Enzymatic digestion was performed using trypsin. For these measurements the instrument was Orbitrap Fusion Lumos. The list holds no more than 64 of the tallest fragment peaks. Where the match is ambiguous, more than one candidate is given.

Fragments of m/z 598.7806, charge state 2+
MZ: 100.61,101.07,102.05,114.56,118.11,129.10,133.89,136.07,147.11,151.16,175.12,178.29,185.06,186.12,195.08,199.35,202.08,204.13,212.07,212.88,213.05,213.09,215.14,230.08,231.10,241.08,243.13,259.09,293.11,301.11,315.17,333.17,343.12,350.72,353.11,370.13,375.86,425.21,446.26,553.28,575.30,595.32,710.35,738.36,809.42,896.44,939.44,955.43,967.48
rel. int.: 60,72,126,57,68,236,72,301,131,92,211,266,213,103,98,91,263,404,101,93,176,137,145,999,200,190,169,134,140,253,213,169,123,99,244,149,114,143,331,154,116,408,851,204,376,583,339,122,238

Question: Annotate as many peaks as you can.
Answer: {"175.12": "y1 +R", "425.21": "y3 +SY", "595.32": "y5 +GI", "710.35": "y6 +D", "809.42": "y7 +V", "896.44": "y8 +S", "967.48": "y9 +A", "230.08": "b2 +DN", "301.11": "b3 +A", "212.07": "b2-H2O", "213.05": "b2-NH3", "370.13": "b4-H2O", "202.08": "a2", "136.07": "imm. Y"}

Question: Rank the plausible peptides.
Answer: DNASVDGISYR (very high)

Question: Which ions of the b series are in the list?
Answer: b2 and b3.

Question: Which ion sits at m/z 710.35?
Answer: m/z 710.35, ion y6, the last 6 residues (DGISYR), charge 1+.

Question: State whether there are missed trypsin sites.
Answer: No.